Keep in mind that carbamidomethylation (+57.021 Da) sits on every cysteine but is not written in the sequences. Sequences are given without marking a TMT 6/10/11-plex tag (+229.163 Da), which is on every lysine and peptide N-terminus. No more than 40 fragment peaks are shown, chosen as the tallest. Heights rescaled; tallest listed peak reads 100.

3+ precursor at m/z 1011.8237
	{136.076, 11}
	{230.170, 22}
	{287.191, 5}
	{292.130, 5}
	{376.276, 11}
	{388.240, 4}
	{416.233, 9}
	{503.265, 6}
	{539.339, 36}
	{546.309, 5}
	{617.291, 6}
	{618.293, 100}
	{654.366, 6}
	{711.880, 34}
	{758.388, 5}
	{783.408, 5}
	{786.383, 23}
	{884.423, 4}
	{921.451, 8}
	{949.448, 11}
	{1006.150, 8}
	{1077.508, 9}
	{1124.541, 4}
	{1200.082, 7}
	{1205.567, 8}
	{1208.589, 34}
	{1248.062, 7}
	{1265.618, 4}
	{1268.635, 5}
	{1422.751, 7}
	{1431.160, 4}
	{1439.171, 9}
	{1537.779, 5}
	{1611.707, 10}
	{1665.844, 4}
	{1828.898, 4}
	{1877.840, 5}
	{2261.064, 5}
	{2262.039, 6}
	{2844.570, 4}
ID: GESDPAYQQYQDAANNLREDYK
Assignment confidence: almost certain
PTMs: only the fixed ones
Chemical formula: C125[13C]8H199N33[15N]2O46
Monoisotopic mass: 3032.4518 Da
Precursor mass error: -0.8 ppm
Intensity explained: 88%
Cleavages seen: 15 of 21
Organism: Homo sapiens
Residues whose order the peaks leave open: P5-A6, A13-R18
Peak annotations: immonium Y = 136.076 | whole tag = 230.170 | b1+ = 287.191 | internal YQ = 292.130 | y1+ = 376.276 | a2+ = 388.240 | b2+ = 416.233 | b3+ = 503.265 | y2+ = 539.339 | b4+ = 618.293 | y3+ = 654.366 | y10++ = 711.880 | a6+ = 758.388 | y4+ = 783.408 | b6+ = 786.383 | a7+ = 921.451 | b7+ = 949.448 | precursor-NH3+++ = 1006.150 | b8+ = 1077.508 | y16++ = 1124.541 | y18-NH3++ = 1200.082 | b9+ = 1205.567 | y18++ = 1208.589 | b20++ = 1248.062 | y10+ = 1422.751 | y11+ = 1537.779 | b12+ = 1611.707 | y12+ = 1665.844 | y13+ = 1828.898

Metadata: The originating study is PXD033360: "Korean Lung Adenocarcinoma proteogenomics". This one is from Homo sapiens. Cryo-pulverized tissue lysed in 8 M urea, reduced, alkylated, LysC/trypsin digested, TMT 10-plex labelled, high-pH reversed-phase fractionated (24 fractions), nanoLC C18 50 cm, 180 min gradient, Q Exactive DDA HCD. Conditions of this sample: material: lung tissue; clinical group: never-smoker lung adenocarcinoma without EGFR or ALK alteration; extract: tryptic peptides, high-pH reversed-phase fraction, global proteome; fraction: 10. The digestion used trypsin. For these measurements the instrument was Q Exactive and fragmentation was done by HCD.